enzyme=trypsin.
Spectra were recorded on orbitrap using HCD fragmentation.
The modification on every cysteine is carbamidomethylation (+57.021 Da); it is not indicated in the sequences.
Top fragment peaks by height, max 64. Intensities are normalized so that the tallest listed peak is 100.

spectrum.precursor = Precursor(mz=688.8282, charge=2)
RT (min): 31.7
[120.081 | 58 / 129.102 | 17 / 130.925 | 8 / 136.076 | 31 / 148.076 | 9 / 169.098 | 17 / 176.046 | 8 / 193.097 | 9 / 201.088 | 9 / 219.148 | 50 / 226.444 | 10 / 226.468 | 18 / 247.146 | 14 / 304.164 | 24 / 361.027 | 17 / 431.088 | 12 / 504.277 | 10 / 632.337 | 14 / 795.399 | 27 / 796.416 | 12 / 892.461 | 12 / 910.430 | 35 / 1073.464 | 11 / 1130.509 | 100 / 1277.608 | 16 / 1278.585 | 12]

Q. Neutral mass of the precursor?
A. 1375.642 Da = 2 × (m/z − 1.00728).

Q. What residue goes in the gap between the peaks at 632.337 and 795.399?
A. The observed gap, 163.062, agrees with the residue mass of tyrosine (Y), 163.063.

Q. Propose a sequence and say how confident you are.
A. VFGYDYQTVER - confident

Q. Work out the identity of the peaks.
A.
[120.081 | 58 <imm F> / 129.102 | 17 <unassigned> / 130.925 | 8 <unassigned> / 136.076 | 31 <imm Y> / 148.076 | 9 <unassigned> / 169.098 | 17 <unassigned> / 176.046 | 8 <unassigned> / 193.097 | 9 <unassigned> / 201.088 | 9 <unassigned> / 219.148 | 50 <a2> / 226.444 | 10 <unassigned> / 226.468 | 18 <unassigned> / 247.146 | 14 <b2> / 304.164 | 24 <b3> / 361.027 | 17 <unassigned> / 431.088 | 12 <unassigned> / 504.277 | 10 <y4> / 632.337 | 14 <y5> / 795.399 | 27 <y6> / 796.416 | 12 <unassigned> / 892.461 | 12 <unassigned> / 910.430 | 35 <y7> / 1073.464 | 11 <unassigned> / 1130.509 | 100 <y9> / 1277.608 | 16 <unassigned> / 1278.585 | 12 <unassigned>]

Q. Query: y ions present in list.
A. y4, y5, y6, y7 and y9.

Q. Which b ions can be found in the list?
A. b2 and b3.

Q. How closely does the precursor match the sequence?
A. Compared with the calculated m/z (688.8277), the error amounts to +0.7 ppm.

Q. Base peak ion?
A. Ion y9 is the peak at m/z 1130.509: the last 9 residues (GYDYQTVER), charge 1+.